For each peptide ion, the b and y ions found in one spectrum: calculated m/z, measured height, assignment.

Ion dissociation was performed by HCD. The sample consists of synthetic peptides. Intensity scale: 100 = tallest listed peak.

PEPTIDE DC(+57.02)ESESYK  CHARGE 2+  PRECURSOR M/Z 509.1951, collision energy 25
[147.11,11] y1
[276.06,51] b2
[310.18,6] y2
[397.21,9] y3
[405.11,10] b3
[451.68,23] y7^2+
[526.25,9] y4
[613.28,51] y5
[621.18,1] b5
[742.33,100] y6

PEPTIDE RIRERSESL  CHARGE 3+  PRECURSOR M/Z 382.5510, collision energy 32
[132.10,100] y1
[213.65,25] b3^2+
[219.13,47] y2
[270.19,15] b2
[278.17,15] b4^2+
[296.16,9] y5^2+
[356.22,24] b5^2+
[399.74,32] b6^2+
[426.29,7] b3
[438.73,31] y7^2+
[464.26,76] b7^2+
[495.27,18] y8^2+
[507.78,18] b8^2+
[555.34,9] b4
[591.31,13] y5
[720.35,12] y6
[876.45,4] y7

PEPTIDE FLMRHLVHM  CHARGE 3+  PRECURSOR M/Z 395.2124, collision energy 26
[150.06,17] y1
[250.14,1] y4^2+
[261.16,6] b2
[287.12,31] y2
[318.67,2] y5^2+
[343.18,5] b5^2+
[386.19,7] y3
[396.72,14] y6^2+
[399.73,5] b6^2+
[449.26,3] b7^2+
[462.24,100] y7^2+
[499.27,5] y4
[517.79,12] b8^2+
[518.78,87] y8^2+
[548.30,2] b4
[636.33,2] y5
[685.36,6] b5
[792.43,2] y6
[798.44,3] b6
[897.51,18] b7

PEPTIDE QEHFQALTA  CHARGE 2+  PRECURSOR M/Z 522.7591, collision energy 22
[191.10,86] y2
[304.19,4] y3
[371.17,10] b6^2+
[395.17,1] b3
[427.71,21] b7^2+
[542.24,2] b4
[670.29,6] b5
[741.33,37] b6
[854.42,100] b7

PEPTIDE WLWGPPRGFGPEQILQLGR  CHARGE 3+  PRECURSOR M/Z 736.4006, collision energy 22
[175.12,1] y1
[232.14,1] y2
[300.17,38] b2
[345.22,2] y3
[414.26,1] y7^2+
[473.28,3] y4
[486.25,9] b3
[527.31,2] y9^2+
[543.27,11] b4
[555.82,2] y10^2+
[586.37,6] y5
[690.85,1] b12^2+
[699.45,1] y6
[754.88,2] b13^2+
[784.44,1] y14^2+
[811.42,5] b14^2+
[827.51,2] y7
[832.97,31] y15^2+
[861.48,50] y16^2+
[867.96,2] b15^2+
[931.99,1] b16^2+
[954.52,100] y17^2+
[1011.06,5] y18^2+
[1097.57,1] b9

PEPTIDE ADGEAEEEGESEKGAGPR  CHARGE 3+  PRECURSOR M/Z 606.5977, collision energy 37
[175.12,6] y1
[187.07,100] b2
[244.09,31] b3
[272.17,7] y2
[329.19,18] y3
[373.14,16] b4
[400.23,12] y4
[401.21,13] y8^2+
[457.25,67] y5
[465.74,5] y9^2+
[494.25,48] y10^2+
[558.77,32] y11^2+
[585.35,38] y6
[623.29,45] y12^2+
[687.81,37] y13^2+
[714.39,24] y7
[723.33,67] y14^2+
[787.85,3] y15^2+
[801.42,58] y8
[816.36,20] y16^2+
[930.46,18] y9
[987.49,73] y10
[1116.53,36] y11
[1245.57,24] y12

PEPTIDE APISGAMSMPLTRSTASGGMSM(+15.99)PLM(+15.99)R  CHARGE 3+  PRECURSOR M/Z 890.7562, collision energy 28
[169.10,60] b2
[175.12,5] y1
[282.18,27] b3
[369.21,23] b4
[426.23,13] b5
[497.27,20] b6
[532.29,5] y4
[628.31,12] b7
[715.34,6] b8
[786.90,5] b16^2+
[846.38,14] b9
[912.94,57] y17^2+
[978.46,24] y18^2+
[1021.98,39] y19^2+
[1056.52,7] b11
[1087.50,49] y20^2+
[1098.47,4] y10
[1123.02,20] y21^2+
[1151.53,59] y22^2+
[1195.04,100] y23^2+
[1251.59,32] y24^2+